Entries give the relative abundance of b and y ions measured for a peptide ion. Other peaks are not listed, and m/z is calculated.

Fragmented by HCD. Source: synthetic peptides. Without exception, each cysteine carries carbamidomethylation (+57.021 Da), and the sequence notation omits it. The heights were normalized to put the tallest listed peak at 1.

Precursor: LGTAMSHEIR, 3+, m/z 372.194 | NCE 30
171.113 (0.160) [b2]
175.119 (0.540) [y1]
277.656 (0.270) [y4 2+]
288.203 (0.470) [y2]
321.172 (0.360) [y5 2+]
343.198 (0.010) [b4]
386.692 (0.370) [y6 2+]
417.246 (0.330) [y3]
422.211 (0.420) [y7 2+]
472.735 (0.130) [y8 2+]
501.245 (0.250) [y9 2+]
554.305 (0.410) [y4]
641.337 (1.000) [y5]
772.377 (0.520) [y6]
843.414 (0.290) [y7]

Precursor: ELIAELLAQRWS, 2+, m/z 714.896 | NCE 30
243.134 (0.970) [b2]
292.129 (0.090) [y2]
356.218 (0.310) [b3]
427.255 (0.260) [b4]
448.230 (0.210) [y3]
556.298 (0.260) [b5]
576.289 (0.410) [y4]
647.326 (1.000) [y5]
669.382 (0.210) [b6]
760.410 (0.750) [y6]
782.466 (0.130) [b7]
873.494 (0.620) [y7]
1002.537 (0.520) [y8]
1073.574 (0.860) [y9]
1137.663 (0.130) [b10]
1186.658 (0.260) [y10]

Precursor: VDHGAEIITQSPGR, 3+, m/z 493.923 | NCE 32
165.100 (0.070) [y3 2+]
175.119 (0.100) [y1]
208.616 (0.010) [y4 2+]
232.140 (0.040) [y2]
272.646 (0.020) [y5 2+]
305.135 (0.020) [b6 2+]
323.169 (0.060) [y6 2+]
329.193 (0.360) [y3]
352.162 (0.110) [b3]
409.183 (0.050) [b4]
416.225 (0.730) [y4]
418.219 (0.010) [b8 2+]
468.743 (0.070) [b9 2+]
480.220 (0.110) [b5]
544.284 (0.510) [y5]
609.263 (0.700) [b6]
645.331 (1.000) [y6]
653.325 (0.050) [b13 2+]
722.347 (0.890) [b7]
758.416 (0.080) [y7]
835.431 (0.150) [b8]

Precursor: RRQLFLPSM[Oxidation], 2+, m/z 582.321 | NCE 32
166.053 (1.000) [y1]
253.085 (0.080) [y2]
313.210 (0.030) [b2]
350.138 (0.400) [y3]
351.214 (0.070) [b5 2+]
407.756 (0.180) [b6 2+]
456.282 (0.090) [b7 2+]
463.222 (0.060) [y4]
499.798 (0.140) [b8 2+]
554.352 (0.020) [b4]

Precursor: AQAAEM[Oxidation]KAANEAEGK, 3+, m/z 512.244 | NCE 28
147.113 (0.010) [y1]
200.103 (0.300) [b2]
204.134 (0.070) [y2]
271.140 (0.070) [b3]
333.177 (0.020) [y3]
404.214 (0.030) [y4]
532.756 (0.070) [y10 2+]
533.257 (0.050) [y5]
597.277 (0.070) [y11 2+]
632.796 (0.250) [y12 2+]
647.299 (0.050) [y6]
668.314 (1.000) [y13 2+]
718.337 (0.050) [y7]
732.343 (0.020) [y14 2+]
789.374 (0.060) [y8]
917.469 (0.020) [y9]

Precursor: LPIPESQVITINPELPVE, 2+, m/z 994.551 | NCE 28
211.144 (0.020) [b2]
247.129 (0.050) [y2]
324.228 (0.020) [b3]
344.182 (1.000) [y3]
457.266 (0.100) [y4]
683.361 (0.100) [y6]
765.414 (0.010) [b7]
797.404 (0.050) [y7]
864.483 (0.090) [b8]
977.567 (0.100) [b9]
1078.614 (0.060) [b10]
1191.698 (0.100) [b11]
1305.741 (0.150) [b12]
1531.837 (0.030) [b14]
1644.921 (0.080) [b15]

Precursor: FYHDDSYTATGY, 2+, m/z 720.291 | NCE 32
182.081 (1.000) [y1]
239.103 (0.870) [y2]
311.139 (0.010) [b2]
340.150 (0.280) [y3]
411.187 (0.030) [y4]
448.198 (0.300) [b3]
515.201 (0.080) [b8 2+]
550.720 (0.020) [b9 2+]
563.225 (0.150) [b4]
601.243 (0.020) [b10 2+]
678.252 (0.210) [b5]
765.284 (0.330) [b6]
928.347 (0.320) [b7]
1029.395 (0.280) [b8]
1100.432 (0.270) [b9]
1201.480 (0.060) [b10]
1258.501 (0.060) [b11]

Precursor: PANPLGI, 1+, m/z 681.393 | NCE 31
169.097 (0.200) [b2]
189.123 (0.020) [y2]
283.140 (0.940) [b3]
302.207 (0.070) [y3]
380.193 (0.400) [b4]
399.260 (1.000) [y4]
493.277 (0.250) [b5]
513.303 (0.180) [y5]
550.298 (0.190) [b6]

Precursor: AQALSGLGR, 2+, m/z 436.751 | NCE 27
175.119 (0.020) [y1]
200.103 (0.560) [b2]
232.140 (0.030) [y2]
271.140 (0.310) [b3]
345.224 (0.020) [y3]
384.224 (0.020) [b4]
401.233 (0.010) [y8 2+]
402.246 (0.140) [y4]
471.256 (0.010) [b5]
489.278 (0.430) [y5]
602.362 (0.330) [y6]
673.399 (1.000) [y7]

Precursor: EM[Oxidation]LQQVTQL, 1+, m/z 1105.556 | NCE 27
277.085 (0.290) [b2]
390.169 (0.270) [b3]
518.228 (0.390) [b4]
588.335 (0.250) [y5]
646.286 (0.740) [b5]
716.394 (0.160) [y6]
745.355 (1.000) [b6]
846.403 (0.270) [b7]
974.461 (0.140) [b8]

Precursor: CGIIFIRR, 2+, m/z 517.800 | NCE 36
175.119 (0.930) [y1]
218.059 (1.000) [b2]
296.190 (0.080) [y4 2+]
331.143 (0.950) [b3]
331.220 (0.070) [y2]
352.732 (0.170) [y5 2+]
409.274 (0.080) [y6 2+]
437.785 (0.100) [y7 2+]
444.228 (0.090) [b4]
444.304 (0.070) [y3]
591.373 (0.230) [y4]
704.457 (0.230) [y5]
817.541 (0.030) [y6]
860.481 (0.150) [b7]
874.562 (0.030) [y7]

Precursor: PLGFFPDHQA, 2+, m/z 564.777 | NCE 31
211.144 (0.470) [b2]
218.114 (0.100) [y2]
268.166 (0.350) [b3]
355.172 (0.350) [y3]
415.234 (0.190) [b4]
456.224 (0.050) [b8 2+]
470.199 (0.050) [y4]
520.253 (0.080) [b9 2+]
562.302 (0.090) [b5]
567.252 (1.000) [y5]
714.321 (0.460) [y6]
774.382 (0.070) [b7]
861.389 (0.100) [y7]
911.441 (0.110) [b8]
918.410 (0.930) [y8]
1031.495 (0.360) [y9]